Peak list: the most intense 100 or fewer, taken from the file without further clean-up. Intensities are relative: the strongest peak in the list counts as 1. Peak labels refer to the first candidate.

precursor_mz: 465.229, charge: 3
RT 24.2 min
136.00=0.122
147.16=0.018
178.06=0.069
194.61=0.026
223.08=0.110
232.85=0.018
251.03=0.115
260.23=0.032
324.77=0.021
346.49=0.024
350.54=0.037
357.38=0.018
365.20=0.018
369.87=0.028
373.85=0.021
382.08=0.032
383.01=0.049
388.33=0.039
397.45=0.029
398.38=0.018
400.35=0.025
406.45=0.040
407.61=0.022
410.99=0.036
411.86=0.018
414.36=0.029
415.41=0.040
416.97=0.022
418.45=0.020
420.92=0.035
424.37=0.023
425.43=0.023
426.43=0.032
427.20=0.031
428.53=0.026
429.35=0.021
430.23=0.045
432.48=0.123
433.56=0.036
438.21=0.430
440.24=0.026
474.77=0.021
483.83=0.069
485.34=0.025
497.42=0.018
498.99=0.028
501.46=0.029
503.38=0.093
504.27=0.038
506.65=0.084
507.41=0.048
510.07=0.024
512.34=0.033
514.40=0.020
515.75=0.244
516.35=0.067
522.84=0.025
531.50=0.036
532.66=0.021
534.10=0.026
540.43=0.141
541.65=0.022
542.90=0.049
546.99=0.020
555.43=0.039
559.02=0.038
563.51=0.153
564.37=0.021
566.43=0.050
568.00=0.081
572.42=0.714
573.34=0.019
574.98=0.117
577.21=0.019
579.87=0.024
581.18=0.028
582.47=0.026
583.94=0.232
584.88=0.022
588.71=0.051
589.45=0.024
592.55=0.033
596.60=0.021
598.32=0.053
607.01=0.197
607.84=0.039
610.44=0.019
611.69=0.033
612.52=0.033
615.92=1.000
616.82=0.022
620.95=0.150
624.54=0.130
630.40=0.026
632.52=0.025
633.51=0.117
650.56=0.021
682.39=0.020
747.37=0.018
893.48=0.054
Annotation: 615.92 = y10++, 572.42 = y9++, 515.75 = y8++, 607.01 = y10-H2O++, 563.51 = y9-H2O++, 624.54 = b10++, 136.00 = imm(Y), 251.03 = b2 or b4++, 223.08 = a2, 503.38 = y4, 568.00 = b9++, 893.48 = y7, 388.33 = y3, 504.27 = y4 iso1, 260.23 = y2, 630.40 = b5
Candidate peptides:
1) YSLHENM(ox)DKIK | secure, 99%
Modifications: oxidation on M7; Theoretical neutral mass: 1392.6708 Da; Neutral mass: 1392.665 Da

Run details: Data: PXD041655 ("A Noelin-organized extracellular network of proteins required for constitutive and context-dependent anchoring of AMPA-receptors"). Species in the dataset: Mus musculus and Rattus norvegicus. Recorded for this sample: method: Orbitrap Elite, nanoLC-MS/MS, CID top-10, positive; genotype: wild type; treatment: affinity purification with anti-GluA1-4 antibody mix. The proteins underwent trypsin digestion. Dissociation method: CID. Fragment tolerance: 0.5 m/z.